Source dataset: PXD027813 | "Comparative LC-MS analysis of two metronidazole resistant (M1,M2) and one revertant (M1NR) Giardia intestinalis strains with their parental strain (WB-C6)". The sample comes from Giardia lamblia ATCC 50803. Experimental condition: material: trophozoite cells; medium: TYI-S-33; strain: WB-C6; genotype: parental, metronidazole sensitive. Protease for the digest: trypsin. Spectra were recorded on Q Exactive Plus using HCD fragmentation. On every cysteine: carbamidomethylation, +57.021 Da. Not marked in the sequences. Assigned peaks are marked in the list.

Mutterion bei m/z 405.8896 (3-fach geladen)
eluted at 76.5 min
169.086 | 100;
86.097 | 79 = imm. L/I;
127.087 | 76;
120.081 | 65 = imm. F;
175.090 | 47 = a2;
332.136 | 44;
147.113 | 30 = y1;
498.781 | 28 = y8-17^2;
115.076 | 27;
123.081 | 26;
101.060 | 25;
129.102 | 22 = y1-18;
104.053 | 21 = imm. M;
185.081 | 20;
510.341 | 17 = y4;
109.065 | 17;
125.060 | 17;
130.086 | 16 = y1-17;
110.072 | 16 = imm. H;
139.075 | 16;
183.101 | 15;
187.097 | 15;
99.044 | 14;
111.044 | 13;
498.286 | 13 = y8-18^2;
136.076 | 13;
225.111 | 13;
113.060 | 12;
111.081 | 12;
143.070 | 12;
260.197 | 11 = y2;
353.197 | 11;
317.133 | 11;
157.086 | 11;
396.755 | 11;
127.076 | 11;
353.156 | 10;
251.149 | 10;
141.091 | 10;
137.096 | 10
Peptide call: AMQDFIHLIK - 0.90
Formula: C56H90N14O14S | Calculated monoisotopic mass: 1214.6482 Da | Precursor error: -1.0 ppm | Share of listed intensity explained: 39% | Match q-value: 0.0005 | Protein: Ankyrin repeat protein 1 (GL50803_006007, A8BNN3) | Residues: 48-57 | Protein's organism: Giardia intestinalis | Neutral mass: 1214.647 Da